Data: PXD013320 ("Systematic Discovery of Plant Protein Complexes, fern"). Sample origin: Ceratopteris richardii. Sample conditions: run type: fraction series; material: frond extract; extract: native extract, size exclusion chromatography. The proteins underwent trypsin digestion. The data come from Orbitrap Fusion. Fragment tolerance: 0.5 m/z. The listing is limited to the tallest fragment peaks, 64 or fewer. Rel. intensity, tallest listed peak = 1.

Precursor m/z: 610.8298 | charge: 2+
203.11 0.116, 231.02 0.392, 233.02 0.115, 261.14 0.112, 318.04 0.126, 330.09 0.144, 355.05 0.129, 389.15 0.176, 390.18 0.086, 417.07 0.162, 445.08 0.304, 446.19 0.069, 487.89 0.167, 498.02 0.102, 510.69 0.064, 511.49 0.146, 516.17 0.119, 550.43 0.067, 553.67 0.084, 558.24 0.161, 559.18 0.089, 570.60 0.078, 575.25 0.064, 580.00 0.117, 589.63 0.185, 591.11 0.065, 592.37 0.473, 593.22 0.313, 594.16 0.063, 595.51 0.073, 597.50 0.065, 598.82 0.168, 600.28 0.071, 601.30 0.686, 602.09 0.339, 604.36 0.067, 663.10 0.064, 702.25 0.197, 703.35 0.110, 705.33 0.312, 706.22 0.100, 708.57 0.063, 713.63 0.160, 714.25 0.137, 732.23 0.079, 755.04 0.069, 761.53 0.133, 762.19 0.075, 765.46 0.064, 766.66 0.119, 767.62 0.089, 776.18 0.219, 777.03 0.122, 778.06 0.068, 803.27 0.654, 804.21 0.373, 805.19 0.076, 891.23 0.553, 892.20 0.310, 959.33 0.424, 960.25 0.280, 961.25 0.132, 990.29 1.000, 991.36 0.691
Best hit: TEVDAFINALK
Chance of being right: 0.99
Alternatives: nothing close
Chemical formula: C55H89N13O18
Intensity explained: 38%
Bond coverage: 4 of 10
Taxon: Ceratopteris richardii
Measured neutral mass: 1219.645 Da
Order not fixed by the main ion series: T1-E2, D4-A5, I7-K11
Annotation:
mz,ion
990.29,y9
991.36,y9 M+1
891.23,y8
231.02,b2
705.33,y6
892.20,y8 M+1
445.08,y4 or b4
776.18,b7 or y7
417.07,a4
558.24,y5
330.09,b3
516.17,b5
203.11,a2
498.02,b5-H2O
706.22,y6 M+1
663.10,b6